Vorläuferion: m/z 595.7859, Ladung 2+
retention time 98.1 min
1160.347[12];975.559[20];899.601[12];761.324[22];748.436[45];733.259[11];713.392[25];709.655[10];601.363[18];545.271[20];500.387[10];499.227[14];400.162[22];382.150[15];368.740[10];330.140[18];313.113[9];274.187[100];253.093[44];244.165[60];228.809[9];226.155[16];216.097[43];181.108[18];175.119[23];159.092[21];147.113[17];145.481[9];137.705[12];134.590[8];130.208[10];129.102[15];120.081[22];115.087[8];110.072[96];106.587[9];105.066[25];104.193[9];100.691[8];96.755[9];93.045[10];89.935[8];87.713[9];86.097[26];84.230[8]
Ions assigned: 147.113 y1 +K | 244.165 y2 +P | 545.271 y4 +DW | 253.093 b2 +HD | 400.162 b3 +F | 499.227 b4 +V | 761.324 b6 +FD | 129.102 y1-H2O | 226.155 y2-H2O | 382.150 b3-H2O | 110.072 imm. H | 120.081 imm. F | 159.092 imm. W
Top candidate: HDFVFDWPK
Probability correct: 99%
Chemical formula: C59H75N13O14 | Calculated monoisotopic mass: 1189.5556 Da | Matched intensity: 41% | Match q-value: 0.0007 | Taxon: Sparus aurata | Precursor neutral mass: 1189.557 Da

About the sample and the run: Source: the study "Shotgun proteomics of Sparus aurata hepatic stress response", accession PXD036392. The analysed material came from Sparus aurata. Conditions of this sample: material: liver; trial: overcrowding; time: 54 days. The peptides result from digestion with trypsin. The measurements were made on Q Exactive.